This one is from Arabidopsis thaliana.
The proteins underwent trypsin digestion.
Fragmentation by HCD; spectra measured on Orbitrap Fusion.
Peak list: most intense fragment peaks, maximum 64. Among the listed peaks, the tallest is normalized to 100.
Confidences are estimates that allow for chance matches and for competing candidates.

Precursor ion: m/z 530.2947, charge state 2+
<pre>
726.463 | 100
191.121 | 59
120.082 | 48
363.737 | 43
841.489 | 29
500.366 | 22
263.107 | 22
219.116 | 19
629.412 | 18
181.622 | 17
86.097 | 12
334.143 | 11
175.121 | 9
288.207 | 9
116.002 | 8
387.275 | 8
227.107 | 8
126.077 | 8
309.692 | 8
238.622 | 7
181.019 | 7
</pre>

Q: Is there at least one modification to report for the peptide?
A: No, there is none to report.

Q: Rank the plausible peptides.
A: AFDPELVIR
Match confidence: very high, 99%

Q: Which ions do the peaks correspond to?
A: [(86.097, "Imm-L/I"), (120.082, "Imm-F"), (175.121, "y1"), (191.121, "a2"), (219.116, "b2"), (227.107, "internal PE"), (263.107, "internal FD"), (288.207, "y2"), (334.143, "b3"), (363.737, "y6²⁺"), (387.275, "y3"), (500.366, "y4"), (629.412, "y5"), (726.463, "y6"), (841.489, "y7")]

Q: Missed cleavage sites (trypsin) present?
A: No site was missed.

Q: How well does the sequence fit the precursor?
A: The computed m/z is 530.2953; the error is therefore -1.1 ppm.

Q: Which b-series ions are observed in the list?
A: b2 and b3.